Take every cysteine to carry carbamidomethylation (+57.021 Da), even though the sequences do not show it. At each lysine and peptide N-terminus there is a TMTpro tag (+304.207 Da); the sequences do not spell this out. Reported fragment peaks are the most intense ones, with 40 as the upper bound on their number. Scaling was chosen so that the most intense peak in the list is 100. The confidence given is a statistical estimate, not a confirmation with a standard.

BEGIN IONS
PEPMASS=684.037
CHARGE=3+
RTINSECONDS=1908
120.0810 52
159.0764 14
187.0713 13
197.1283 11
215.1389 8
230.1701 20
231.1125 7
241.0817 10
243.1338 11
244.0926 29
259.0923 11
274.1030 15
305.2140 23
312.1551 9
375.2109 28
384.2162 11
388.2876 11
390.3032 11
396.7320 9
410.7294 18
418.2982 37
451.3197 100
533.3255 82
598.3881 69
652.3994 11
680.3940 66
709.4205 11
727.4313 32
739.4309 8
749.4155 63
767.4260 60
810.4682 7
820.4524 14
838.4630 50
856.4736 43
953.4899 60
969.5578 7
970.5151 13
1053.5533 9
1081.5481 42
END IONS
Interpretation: IDFSADQIEEFK (99%)
Mods: only the fixed ones; Chemical formula: C81[13C]14H146N16[15N]4O29; Bonds covered: 11 of 11; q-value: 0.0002; Protein: Myosin light chain 4 (Myl4, P09541); Location: 42-53; Neutral mass: 2049.089 Da
Fragment ions: 451.32 is y1, 598.39 is y2, 727.43 is y3, 856.47 is y4, 969.56 is y5, 418.30 is b1, 533.33 is b2, 680.39 is b3, 767.43 is b4, 838.46 is b5, 953.49 is b6, 1081.55 is b7, 709.42 is y3-H2O, 749.42 is b4-H2O, 820.45 is b5-H2O, 390.30 is a1, 652.40 is a3, 739.43 is a4, 810.47 is a5, 1053.55 is a7, 159.08 is internal-SA, 187.07 is internal-AD, 215.14 is internal-IE-CO, 241.08 is internal-EE-H2O, 243.13 is internal-IE, 244.09 is internal-DQ, 259.09 is internal-EE, 274.10 is internal-SAD, 120.08 is F immonium, 305.21 is tag ion

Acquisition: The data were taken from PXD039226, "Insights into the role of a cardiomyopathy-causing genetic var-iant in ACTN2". In terms of species, the sample is from Mus musculus. The sample: strain: C57BL/6J; material: embryonic heart ventricle; time: embryonic day 15.5; multiplexed genotypes: wild type and homozygous Actn2 p.Met228Thr (6 each). Proteins were cut into peptides with trypsin. MS instrument: Q Exactive HF.